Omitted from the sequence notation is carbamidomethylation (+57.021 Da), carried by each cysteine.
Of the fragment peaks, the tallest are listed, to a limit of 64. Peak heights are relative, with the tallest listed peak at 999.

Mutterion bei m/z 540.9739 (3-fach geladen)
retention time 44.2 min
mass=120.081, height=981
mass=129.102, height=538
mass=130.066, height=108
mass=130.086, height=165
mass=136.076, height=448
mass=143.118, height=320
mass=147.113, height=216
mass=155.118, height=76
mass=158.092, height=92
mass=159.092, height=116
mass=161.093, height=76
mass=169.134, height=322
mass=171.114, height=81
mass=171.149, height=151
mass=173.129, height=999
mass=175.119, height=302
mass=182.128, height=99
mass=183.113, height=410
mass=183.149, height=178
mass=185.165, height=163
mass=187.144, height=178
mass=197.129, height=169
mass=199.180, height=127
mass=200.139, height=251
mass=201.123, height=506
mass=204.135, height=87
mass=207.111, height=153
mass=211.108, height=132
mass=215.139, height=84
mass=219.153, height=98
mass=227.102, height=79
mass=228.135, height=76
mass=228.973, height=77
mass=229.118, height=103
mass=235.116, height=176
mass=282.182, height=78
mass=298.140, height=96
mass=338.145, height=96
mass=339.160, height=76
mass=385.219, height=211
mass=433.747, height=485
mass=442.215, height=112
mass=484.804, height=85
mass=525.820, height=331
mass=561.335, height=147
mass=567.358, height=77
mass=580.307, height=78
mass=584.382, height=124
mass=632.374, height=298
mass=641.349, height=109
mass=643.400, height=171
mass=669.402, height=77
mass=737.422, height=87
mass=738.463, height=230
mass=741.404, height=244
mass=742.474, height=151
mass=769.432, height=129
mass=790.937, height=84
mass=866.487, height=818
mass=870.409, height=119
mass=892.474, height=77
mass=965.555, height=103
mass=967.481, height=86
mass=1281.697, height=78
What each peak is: 175.119 -> y1 | 561.335 -> y5 | 632.374 -> y6 | 769.432 -> y7 | 385.219 -> y7++ | 866.487 -> y8 | 433.747 -> y8++ | 965.555 -> y9 | 228.135 -> b2 | 158.092 -> y1-NH3 | 211.108 -> b2-NH3 | 737.422 -> b7-H2O | 200.139 -> a2
Proposed sequence: QVEVSIVPHAISSVR - 99%
Formula: C71H121N21O22; Theoretical neutral mass: 1619.8995 Da; Explained intensity: 24%; Bond coverage: 7 of 14; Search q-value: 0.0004; Neutral mass: 1619.900 Da; Stretches of unproven order: Q1-V2, E3-I6, I11-V14

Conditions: Sample details: organism: Metallosphaera javensis; material: whole cells; treatment: none (host monoculture). Digestion enzyme: trypsin. Instrument: Orbitrap Exploris 480, HCD.